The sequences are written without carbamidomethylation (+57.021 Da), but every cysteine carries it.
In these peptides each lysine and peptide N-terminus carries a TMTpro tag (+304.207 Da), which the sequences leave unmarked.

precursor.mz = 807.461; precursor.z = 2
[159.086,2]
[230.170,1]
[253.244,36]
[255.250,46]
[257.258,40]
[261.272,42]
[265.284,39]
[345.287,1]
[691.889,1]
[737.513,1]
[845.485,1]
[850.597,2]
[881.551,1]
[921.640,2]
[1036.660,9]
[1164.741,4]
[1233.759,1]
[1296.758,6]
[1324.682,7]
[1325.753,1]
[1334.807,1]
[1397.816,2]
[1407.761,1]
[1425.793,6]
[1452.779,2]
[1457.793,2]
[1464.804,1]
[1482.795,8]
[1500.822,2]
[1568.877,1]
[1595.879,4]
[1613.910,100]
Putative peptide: KLADQCTGL
Est. probability: 0.90
Modifications: only the fixed ones | Molecular formula: C57[13C]14H122N14[15N]4O21S | Monoisotopic mass: 1612.9104 Da | Share of listed intensity explained: 32% | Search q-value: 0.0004 | Precursor neutral mass: 1612.907 Da | Order taken from the database: Q5-T7, G8-L9
Ion assignments:
[159.086,2] <?>
[230.170,1] <?>
[253.244,36] <?>
[255.250,46] <?>
[257.258,40] <?>
[261.272,42] <?>
[265.284,39] <?>
[345.287,1] <?>
[691.889,1] <?>
[737.513,1] <b_1>
[845.485,1] <?>
[850.597,2] <b_2>
[881.551,1] <?>
[921.640,2] <b_3>
[1036.660,9] <b_4>
[1164.741,4] <?>
[1233.759,1] <?>
[1296.758,6] <?>
[1324.682,7] <?>
[1325.753,1] <?>
[1334.807,1] <?>
[1397.816,2] <?>
[1407.761,1] <?>
[1425.793,6] <b_7>
[1452.779,2] <?>
[1457.793,2] <?>
[1464.804,1] <b_8-18>
[1482.795,8] <?>
[1500.822,2] <?>
[1568.877,1] <?>
[1595.879,4] <?>
[1613.910,100] <parent>

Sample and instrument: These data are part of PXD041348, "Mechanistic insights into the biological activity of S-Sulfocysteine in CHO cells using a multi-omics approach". In terms of species, the sample is from Cricetulus griseus. The sample: run type: fraction series; strain: CHO-K1 GS; material: cells; extract: tryptic peptides, high pH reversed-phase fraction; fraction: fraction 3. Proteins were proteolysed with trypsin. Instrument: timsTOF Pro.